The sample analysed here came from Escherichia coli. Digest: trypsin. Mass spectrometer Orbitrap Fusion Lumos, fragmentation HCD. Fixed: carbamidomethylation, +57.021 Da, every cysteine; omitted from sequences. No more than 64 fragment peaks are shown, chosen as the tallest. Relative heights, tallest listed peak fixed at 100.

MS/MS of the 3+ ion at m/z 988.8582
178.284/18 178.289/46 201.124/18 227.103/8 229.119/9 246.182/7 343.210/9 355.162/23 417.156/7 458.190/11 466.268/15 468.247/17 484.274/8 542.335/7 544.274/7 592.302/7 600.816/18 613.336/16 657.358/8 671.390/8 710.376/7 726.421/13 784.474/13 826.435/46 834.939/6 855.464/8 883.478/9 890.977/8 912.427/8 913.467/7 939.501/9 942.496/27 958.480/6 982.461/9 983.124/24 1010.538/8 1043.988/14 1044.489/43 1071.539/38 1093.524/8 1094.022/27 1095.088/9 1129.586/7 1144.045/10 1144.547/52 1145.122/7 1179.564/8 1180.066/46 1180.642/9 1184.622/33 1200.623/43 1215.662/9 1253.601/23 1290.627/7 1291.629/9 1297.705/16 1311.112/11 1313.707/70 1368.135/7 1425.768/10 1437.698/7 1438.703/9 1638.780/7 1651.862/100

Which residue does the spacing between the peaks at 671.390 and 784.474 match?
They sit 113.084 apart, and that matches leucine or isoleucine (L/I) (residue mass 113.084).

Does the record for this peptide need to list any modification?
Modifications to report: none.

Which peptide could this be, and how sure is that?
NKPFIAINCAAIPEQLLESELFGYVK [99%]

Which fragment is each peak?
227.10 -> PE internal, 246.18 -> y2, 355.16 -> PEQ internal, 417.16 -> NCAA internal, 466.27 -> y4, 468.25 -> IPEQ internal, 542.34 -> PFIAI internal, 592.30 -> b11-17^2, 600.82 -> b11^2, 613.34 -> y5, 657.36 -> b12^2, 671.39 -> b6, 710.38 -> PEQLLE internal, 726.42 -> y6, 784.47 -> b7, 826.44 -> y14^2, 855.46 -> y7, 890.98 -> b16^2, 942.50 -> y8, 1071.54 -> y9, 1129.59 -> b10, 1184.62 -> y10, 1200.62 -> b11, 1297.71 -> y11, 1313.71 -> b12, 1425.77 -> y12, 1651.86 -> y14

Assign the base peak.
That peak, m/z 1651.862, is y14: the last 14 residues (PEQLLESELFGYVK), charge 1+.

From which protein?
Putative uric acid sigma-54-dependent transcriptional regulator UacR (uacR, Q46802), residues 321 to 346.

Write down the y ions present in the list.
y2, y4, y5, y6, y7, y8, y9, y10, y11, y12 and y14.

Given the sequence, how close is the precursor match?
Calculated m/z 988.8562 implies an error of +2.1 ppm.